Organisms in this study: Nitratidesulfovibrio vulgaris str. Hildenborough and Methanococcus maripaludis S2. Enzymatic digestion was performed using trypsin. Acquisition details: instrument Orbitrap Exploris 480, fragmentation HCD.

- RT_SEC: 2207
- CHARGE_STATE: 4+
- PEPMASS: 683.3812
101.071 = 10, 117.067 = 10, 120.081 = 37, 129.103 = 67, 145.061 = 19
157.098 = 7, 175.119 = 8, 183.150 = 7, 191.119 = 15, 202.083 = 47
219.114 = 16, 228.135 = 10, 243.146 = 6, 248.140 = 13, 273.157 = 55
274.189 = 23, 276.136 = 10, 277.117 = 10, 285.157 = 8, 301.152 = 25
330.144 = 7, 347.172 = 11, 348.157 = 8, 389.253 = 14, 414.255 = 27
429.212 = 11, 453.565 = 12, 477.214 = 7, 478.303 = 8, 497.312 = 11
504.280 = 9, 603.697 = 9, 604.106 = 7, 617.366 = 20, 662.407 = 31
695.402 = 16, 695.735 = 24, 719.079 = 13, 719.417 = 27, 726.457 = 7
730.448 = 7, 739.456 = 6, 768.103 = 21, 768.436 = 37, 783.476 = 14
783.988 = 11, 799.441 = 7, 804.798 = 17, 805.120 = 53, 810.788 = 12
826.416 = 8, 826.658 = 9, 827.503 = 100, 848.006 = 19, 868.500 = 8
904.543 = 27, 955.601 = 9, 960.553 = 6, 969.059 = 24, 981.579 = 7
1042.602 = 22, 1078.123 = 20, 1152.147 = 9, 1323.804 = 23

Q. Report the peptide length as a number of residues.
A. 25 residues.

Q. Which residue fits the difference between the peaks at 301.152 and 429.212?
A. Peak-to-peak difference 128.060; matches glutamine (Q), residue mass 128.059.

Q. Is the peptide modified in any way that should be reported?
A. No.

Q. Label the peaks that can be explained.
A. y1 175.119, y3 389.253, y4 504.280, y5 617.366, y6 730.448, y7 827.503, y7++ 414.255, y8 955.601, y8++ 478.303, y12 1323.804, y12++ 662.407, y13++ 726.457, y14++ 783.476, y15++ 848.006, y16++ 904.543, y17++ 969.059, y18++ 1042.602, y18+++ 695.402, y19++ 1078.123, y19+++ 719.079, y20+++ 768.103, y21+++ 810.788, b2 145.061, b3 202.083, b4 301.152, b5 429.212, y17-NH3++ 960.553, a2 117.067, a4 273.157, GV-CO internal 129.103, GV internal 157.098, FA-CO internal 191.119, FA internal 219.114, VQ internal 228.135, NK internal 243.146, QF-CO internal 248.140, QF internal 276.136, FE internal 277.117, GVQ internal 285.157, AFE-H2O internal 330.144, QFA internal 347.172, AFE internal 348.157, PGTLK internal 497.312, imm Q 101.071, imm F 120.081, y18+++ M+1 695.735, y19+++ M+1 719.417, y20+++ M+1 768.436

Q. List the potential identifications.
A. SGGVQFAFELENKPGTLKPIIDTLR
ID confidence: almost certain
Next best: none close